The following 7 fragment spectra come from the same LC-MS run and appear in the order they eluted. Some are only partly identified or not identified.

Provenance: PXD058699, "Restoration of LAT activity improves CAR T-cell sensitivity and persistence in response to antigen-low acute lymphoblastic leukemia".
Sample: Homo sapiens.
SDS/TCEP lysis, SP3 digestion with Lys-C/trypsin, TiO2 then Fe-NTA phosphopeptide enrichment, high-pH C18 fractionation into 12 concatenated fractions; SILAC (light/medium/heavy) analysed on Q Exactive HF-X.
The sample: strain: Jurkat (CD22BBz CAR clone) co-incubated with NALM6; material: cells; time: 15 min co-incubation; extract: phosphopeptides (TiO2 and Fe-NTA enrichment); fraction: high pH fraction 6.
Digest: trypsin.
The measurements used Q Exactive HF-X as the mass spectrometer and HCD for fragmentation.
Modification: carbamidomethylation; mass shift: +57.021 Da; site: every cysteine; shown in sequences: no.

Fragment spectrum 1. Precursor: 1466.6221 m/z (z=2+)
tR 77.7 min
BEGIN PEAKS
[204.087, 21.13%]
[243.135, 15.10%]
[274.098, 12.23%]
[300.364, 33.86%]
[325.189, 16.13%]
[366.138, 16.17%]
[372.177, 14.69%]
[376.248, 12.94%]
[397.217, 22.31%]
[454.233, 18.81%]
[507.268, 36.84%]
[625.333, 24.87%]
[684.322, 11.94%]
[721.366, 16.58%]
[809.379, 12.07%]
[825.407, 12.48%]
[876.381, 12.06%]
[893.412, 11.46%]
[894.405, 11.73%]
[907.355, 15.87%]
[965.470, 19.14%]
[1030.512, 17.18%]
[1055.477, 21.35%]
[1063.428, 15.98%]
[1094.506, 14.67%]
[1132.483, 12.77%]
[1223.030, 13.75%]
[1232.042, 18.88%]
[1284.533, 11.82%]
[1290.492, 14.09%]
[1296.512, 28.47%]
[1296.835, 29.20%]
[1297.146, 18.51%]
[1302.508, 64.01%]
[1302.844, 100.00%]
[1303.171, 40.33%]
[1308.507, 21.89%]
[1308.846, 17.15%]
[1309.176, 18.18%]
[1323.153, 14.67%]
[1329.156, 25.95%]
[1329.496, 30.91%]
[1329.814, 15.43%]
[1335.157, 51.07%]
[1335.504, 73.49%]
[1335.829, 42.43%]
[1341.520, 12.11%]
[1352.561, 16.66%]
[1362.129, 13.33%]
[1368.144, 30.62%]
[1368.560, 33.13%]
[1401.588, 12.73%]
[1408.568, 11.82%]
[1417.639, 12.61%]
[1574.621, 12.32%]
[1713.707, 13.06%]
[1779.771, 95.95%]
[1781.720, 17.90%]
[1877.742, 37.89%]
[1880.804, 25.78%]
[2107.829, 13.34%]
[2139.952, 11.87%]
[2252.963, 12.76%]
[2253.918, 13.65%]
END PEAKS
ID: LEEPINEETPSQDEEEGVS[+79.9663]DVESER[+6.0201] - highly likely
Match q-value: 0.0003
Fragment annotation: 243.14 (b2); 325.19 (PIN internal); 372.18 (b3); 397.22 (y3); 454.23 (EPIN internal); 625.33 (y5); 684.32 (PINEET internal); 809.38 (y7-H3PO4); 825.41 (b7); 907.36 (y7); 965.47 (y9-H3PO4); 1055.48 (b9); 1063.43 (y9); 1094.51 (y10-H3PO4); 1232.04 (y22-H3PO4++); 1417.64 (precursor-H3PO4++); 1779.77 (y16-H3PO4); 1877.74 (y16); 1880.80 (y17-H3PO4); 2107.83 (y18); 2252.96 (y20-H3PO4)

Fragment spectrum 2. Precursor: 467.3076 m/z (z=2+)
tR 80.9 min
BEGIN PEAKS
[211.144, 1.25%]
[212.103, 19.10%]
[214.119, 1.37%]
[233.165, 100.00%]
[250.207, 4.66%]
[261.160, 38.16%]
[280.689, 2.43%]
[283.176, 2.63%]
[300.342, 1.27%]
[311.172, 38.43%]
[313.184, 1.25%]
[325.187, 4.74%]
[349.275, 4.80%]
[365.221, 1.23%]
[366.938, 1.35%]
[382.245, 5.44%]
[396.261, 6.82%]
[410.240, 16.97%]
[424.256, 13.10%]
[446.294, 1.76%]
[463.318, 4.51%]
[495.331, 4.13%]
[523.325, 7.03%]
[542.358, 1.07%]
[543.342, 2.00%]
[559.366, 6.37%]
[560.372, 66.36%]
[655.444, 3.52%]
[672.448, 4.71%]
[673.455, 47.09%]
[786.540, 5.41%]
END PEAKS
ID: FIIPNVVK[+4.0251] - almost certain
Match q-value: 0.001
Fragment annotation: 211.14 (IP internal); 212.10 (PN internal); 214.12 (NV internal); 233.17 (a2); 250.21 (y2); 261.16 (b2); 280.69 (y5++); 311.17 (PNV internal); 325.19 (IPN internal); 349.28 (y3); 410.24 (PNVV internal); 424.26 (IPNV internal); 446.29 (y4-NH3); 463.32 (y4); 543.34 (y5-NH3); 560.37 (y5); 673.46 (y6); 786.54 (y7)

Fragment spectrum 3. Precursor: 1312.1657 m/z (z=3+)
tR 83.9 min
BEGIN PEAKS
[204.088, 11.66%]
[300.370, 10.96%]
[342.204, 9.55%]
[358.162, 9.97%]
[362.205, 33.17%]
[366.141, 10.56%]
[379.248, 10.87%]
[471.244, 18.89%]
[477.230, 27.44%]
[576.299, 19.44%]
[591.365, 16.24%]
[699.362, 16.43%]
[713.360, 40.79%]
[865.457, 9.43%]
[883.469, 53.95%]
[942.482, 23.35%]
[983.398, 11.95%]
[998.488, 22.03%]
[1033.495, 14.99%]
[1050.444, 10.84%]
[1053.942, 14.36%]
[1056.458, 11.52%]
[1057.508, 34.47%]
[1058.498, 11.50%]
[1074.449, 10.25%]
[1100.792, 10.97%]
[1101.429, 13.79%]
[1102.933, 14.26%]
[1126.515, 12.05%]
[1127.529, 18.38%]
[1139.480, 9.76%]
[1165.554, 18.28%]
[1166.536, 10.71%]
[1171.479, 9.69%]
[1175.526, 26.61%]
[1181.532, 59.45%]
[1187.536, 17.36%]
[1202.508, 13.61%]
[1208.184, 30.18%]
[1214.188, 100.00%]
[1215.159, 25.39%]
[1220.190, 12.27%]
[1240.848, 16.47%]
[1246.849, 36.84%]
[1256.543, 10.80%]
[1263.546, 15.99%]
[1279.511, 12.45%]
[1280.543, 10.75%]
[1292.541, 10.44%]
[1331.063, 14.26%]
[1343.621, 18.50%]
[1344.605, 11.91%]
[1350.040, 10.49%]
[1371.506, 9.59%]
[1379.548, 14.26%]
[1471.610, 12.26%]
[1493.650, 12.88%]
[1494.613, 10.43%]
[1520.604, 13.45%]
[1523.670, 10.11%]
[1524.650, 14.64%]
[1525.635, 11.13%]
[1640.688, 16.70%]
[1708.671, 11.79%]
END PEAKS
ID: ILDELDKDDS[+79.9663]THES[+79.9663]LS[+79.9663]QES[+79.9663]ESEEDGIHVDSQK - less likely or ILDELDKDDST[+79.9663]HES[+79.9663]LS[+79.9663]QES[+79.9663]ESEEDGIHVDSQK - less likely or ILDELDKDDS[+79.9663]T[+79.9663]HESLS[+79.9663]QES[+79.9663]ESEEDGIHVDSQK - less likely
Too few site-determining ions to place the modification firmly.
Fragment annotation for the leading candidate: 342.20 (b3); 358.16 (LDE internal); 362.21 (y3); 471.24 (b4); 477.23 (y4); 576.30 (y5); 699.36 (b6); 713.36 (y6); 865.46 (y8-H2O); 883.47 (y8); 942.48 (b8); 983.40 (y17-H3PO4++); 998.49 (y9); 1057.51 (b9); 1126.52 (b10-H3PO4); 1127.53 (y10); 1279.51 (precursor-H3PO4+++); 1343.62 (y12)

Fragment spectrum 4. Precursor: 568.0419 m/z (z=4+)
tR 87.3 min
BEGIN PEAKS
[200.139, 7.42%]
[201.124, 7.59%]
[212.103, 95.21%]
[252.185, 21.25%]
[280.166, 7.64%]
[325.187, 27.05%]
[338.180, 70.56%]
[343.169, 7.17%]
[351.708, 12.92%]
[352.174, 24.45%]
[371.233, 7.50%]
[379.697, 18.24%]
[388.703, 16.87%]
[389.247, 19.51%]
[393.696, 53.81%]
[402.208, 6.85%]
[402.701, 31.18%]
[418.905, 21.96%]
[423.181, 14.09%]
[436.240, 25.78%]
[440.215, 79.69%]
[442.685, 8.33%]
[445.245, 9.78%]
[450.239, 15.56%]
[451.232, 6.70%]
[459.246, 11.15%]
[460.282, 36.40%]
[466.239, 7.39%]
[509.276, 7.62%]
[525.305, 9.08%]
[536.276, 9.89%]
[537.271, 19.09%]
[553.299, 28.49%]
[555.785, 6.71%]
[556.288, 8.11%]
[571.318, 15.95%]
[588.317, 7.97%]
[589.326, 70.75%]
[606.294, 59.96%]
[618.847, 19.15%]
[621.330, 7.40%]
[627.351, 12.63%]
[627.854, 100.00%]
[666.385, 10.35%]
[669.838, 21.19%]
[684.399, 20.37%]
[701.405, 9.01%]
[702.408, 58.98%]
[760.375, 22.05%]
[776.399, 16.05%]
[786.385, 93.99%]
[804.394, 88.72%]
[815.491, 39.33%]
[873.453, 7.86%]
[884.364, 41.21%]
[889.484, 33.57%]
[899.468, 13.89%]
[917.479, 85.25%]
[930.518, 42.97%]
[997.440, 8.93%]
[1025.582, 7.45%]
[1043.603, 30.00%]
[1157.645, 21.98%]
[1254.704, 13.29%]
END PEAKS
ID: SR[+6.0201]ESAS[+79.9663]PTIPNLDLLEAHTK[+4.0251] - almost certain
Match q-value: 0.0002
Fragment annotation: 212.10 (PN internal); 252.19 (y2); 325.19 (IPN internal); 351.71 (y6++); 352.17 (b7-H3PO4++); 371.23 (y3-H2O); 389.25 (y3); 402.70 (b8-H3PO4++); 418.91 (y11+++); 440.22 (PNLD internal); 442.69 (b8-H2O++); 450.24 (R[+6.0201]ESA internal); 451.23 (LEAH internal); 459.25 (b9-H3PO4++); 460.28 (y4); 466.24 (b4); 509.28 (a5); 537.27 (b5); 553.30 (PNLDL internal); 571.32 (y5-H2O); 589.33 (y5); 606.29 (b6-H3PO4); 618.85 (y11-H2O++); 621.33 (b12-H3PO4++); 627.85 (y11++); 666.39 (PNLDLL internal); 684.40 (y12++); 702.41 (y6); 804.39 (b8-H3PO4); 815.49 (y7); 884.36 (b8-H2O); 917.48 (b9-H3PO4); 930.52 (y8); 997.44 (b9-H2O); 1025.58 (y9-H2O); 1043.60 (y9); 1157.65 (y10); 1254.70 (y11)

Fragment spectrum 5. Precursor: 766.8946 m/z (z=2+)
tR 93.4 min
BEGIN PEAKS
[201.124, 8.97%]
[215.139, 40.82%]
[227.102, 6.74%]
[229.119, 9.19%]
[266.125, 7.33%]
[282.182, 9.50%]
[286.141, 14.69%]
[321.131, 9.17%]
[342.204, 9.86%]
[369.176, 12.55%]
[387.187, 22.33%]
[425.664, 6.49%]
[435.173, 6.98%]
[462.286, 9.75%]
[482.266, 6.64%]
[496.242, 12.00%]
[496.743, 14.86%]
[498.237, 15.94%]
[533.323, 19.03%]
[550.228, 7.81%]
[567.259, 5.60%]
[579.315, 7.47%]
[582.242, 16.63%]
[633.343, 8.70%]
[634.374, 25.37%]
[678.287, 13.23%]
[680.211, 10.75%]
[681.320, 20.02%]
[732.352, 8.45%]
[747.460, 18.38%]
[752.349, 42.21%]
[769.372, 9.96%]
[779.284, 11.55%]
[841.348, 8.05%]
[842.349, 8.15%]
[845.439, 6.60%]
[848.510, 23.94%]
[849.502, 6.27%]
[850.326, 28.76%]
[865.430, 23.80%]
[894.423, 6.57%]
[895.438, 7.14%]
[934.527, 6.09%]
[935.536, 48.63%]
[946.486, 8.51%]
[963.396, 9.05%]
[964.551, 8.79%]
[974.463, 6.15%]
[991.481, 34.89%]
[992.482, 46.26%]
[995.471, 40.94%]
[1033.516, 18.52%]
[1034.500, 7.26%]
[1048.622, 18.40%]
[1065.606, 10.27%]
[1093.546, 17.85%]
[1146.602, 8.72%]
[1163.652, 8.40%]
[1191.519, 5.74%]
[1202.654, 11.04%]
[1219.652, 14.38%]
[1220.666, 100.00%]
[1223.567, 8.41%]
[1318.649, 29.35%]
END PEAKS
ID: TIGDLSTLTAS[+79.9663]EIK[+4.0251] - almost certain
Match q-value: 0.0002
Fragment annotation: 201.12 (LS internal); 215.14 (b2); 229.12 (DL internal); 286.14 (IGD internal); 369.18 (b4-H2O); 387.19 (b4); 462.29 (y4-H3PO4); 482.27 (b5-H2O); 533.32 (y5-H3PO4); 634.37 (y6-H3PO4); 732.35 (y6); 747.46 (y7-H3PO4); 845.44 (y7); 848.51 (y8-H3PO4); 935.54 (y9-H3PO4); 946.49 (y8); 1033.52 (y9); 1048.62 (y10-H3PO4); 1146.60 (y10); 1163.65 (y11-H3PO4); 1220.67 (y12-H3PO4); 1318.65 (y12)

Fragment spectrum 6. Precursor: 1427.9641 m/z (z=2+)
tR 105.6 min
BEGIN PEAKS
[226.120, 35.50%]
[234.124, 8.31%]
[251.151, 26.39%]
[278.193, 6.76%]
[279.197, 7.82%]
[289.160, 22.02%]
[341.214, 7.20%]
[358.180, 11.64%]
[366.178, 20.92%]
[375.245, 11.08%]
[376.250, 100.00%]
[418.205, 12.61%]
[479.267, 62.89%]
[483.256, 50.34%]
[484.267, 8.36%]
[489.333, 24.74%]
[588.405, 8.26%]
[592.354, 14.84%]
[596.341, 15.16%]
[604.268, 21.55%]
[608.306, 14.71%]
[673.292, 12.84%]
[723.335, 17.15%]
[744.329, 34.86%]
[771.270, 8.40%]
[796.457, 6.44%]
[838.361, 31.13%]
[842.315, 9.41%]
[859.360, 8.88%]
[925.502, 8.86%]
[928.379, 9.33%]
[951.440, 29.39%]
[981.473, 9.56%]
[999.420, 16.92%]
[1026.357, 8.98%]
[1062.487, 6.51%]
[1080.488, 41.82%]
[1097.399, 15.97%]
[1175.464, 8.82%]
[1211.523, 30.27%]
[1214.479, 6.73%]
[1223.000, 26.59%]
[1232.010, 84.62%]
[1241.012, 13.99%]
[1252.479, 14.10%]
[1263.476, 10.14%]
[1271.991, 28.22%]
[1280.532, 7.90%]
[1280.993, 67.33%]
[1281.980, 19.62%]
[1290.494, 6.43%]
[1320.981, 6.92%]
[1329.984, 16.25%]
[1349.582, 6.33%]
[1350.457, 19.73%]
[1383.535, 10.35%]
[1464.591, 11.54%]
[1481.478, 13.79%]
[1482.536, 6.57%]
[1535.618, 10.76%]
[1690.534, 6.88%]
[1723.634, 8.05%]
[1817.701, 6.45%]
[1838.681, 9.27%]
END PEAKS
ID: IHDLEDDLEMS[+79.9663]S[+79.9663]DAS[+79.9663]DAS[+79.9663]GEEGGR - almost certain
Fragment annotation: 251.15 (b2); 289.16 (y3); 366.18 (b3); 418.21 (y4); 479.27 (b4); 604.27 (y6); 608.31 (b5); 673.29 (y7-H3PO4); 723.34 (b6); 744.33 (y8-H3PO4); 771.27 (y7); 838.36 (b7); 842.32 (y8); 859.36 (y9-H3PO4); 951.44 (b8); 1026.36 (y10-H3PO4); 1062.49 (b9-H2O); 1080.49 (b9); 1097.40 (y11-H3PO4); 1211.52 (b10)

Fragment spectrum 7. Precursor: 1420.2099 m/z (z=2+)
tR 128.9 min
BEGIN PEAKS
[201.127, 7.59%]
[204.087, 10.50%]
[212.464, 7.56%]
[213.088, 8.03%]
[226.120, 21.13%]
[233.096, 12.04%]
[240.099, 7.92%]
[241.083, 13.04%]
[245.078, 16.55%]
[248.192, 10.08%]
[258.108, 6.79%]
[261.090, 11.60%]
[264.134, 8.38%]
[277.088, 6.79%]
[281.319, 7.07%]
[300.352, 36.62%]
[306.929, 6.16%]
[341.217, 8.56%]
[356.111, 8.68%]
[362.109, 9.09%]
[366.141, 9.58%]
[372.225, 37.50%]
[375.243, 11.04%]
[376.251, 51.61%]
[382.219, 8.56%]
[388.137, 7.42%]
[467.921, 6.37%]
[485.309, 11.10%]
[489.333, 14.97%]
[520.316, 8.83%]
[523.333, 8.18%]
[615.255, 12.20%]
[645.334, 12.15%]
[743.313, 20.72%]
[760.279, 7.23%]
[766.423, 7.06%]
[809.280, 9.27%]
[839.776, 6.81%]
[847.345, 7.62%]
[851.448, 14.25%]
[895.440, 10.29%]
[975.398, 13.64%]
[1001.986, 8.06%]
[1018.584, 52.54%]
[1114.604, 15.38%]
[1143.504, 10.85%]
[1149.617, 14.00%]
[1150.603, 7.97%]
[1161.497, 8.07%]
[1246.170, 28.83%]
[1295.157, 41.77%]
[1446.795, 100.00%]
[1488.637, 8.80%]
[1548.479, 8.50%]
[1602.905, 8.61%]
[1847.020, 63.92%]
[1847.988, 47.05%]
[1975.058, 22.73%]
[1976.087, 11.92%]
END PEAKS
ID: YSPPS[+79.9663]PGVQPFGVPLSMPPVMAAALSR[+6.0201] - more likely than not or YS[+79.9663]PPSPGVQPFGVPLSMPPVMAAALSR[+6.0201] - less likely
Too few site-determining ions to place the modification firmly.
Fragment annotation for the leading candidate: 226.12 (QP internal); 233.10 (b2-H2O); 362.11 (PPS[+79.9663] internal); 523.33 (y5); 615.26 (PPS[+79.9663]PGV internal); 847.35 (b8-H2O); 895.44 (b9-H3PO4); 975.40 (b9-H2O); 1018.58 (y10); 1114.60 (y22++); 1149.62 (y11); 1246.17 (y25-H3PO4++); 1295.16 (y25++); 1446.80 (y14); 1602.91 (y16); 1847.02 (y18); 1975.06 (y19)